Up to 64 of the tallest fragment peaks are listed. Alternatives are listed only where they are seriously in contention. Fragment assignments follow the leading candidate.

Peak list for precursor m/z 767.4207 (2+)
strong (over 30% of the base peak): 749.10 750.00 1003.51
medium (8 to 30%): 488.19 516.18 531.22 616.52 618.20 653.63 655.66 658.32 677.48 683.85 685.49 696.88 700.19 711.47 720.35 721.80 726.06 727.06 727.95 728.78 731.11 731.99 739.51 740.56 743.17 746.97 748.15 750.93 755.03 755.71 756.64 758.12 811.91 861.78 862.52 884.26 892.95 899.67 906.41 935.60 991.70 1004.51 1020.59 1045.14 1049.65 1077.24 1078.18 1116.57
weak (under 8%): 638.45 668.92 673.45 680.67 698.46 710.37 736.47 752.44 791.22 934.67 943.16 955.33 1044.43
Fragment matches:
906.41: y8
1003.51: y9 +P
1116.57: y10 +L
531.22: b5
791.22: b7 +PY
1004.51: y9 iso1
Plausible peptides:
1. LSGC(+57.02)LPYELGLLAK, good
Mods: carbamidomethylation on C4
Molecular formula: C70H116N16O20S
Monoisotopic mass: 1532.8273 Da
Precursor mass error: -0.3 ppm
Explained intensity: 20%
Bonds covered: 4 of 13
Residues the ladder does not order: L1-C4, E8-K14

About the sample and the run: Only two runs are present: one labelled as a control and one labelled 'PDSSalt', probably a salt treatment or a different sample type. The peptides come from proteins digested with trypsin. Acquired with CID fragmentation. Fragment tolerance: 0.5 m/z.